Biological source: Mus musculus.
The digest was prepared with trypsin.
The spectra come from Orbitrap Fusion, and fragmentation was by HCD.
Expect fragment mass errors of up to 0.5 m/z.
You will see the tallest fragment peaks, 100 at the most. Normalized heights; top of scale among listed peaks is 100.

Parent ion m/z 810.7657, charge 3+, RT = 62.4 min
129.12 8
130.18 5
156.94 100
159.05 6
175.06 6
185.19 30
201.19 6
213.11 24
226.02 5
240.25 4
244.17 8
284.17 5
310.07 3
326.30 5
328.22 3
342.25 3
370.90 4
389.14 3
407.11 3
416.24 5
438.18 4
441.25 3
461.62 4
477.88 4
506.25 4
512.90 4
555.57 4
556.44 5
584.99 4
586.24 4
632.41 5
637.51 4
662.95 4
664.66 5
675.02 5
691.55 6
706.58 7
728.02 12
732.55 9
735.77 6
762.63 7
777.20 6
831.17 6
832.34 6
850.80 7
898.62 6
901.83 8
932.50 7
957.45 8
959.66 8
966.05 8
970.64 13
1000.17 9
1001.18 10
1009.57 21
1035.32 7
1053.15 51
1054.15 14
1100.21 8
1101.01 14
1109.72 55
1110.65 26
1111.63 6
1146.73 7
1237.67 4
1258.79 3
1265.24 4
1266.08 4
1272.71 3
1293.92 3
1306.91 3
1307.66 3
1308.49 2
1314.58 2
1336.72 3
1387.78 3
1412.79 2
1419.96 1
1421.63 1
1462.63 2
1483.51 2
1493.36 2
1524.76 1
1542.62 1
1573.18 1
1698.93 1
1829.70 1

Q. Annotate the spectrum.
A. 129.12: y1-H2O, 185.19: a2, 213.11: b2, 326.30: b3, 732.55: y6, 959.66: y8, 966.05: y17++, 1009.57: y18++, 1053.15: y19++, 1101.01: y20-H2O++ or y20-NH3++, 1109.72: y20++, 1272.71: b12, 1698.93: b16

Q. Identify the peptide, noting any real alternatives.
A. VLLSSTESREGLAQQVQQSLEK (prob. 99%)

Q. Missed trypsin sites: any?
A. 1, namely after R9.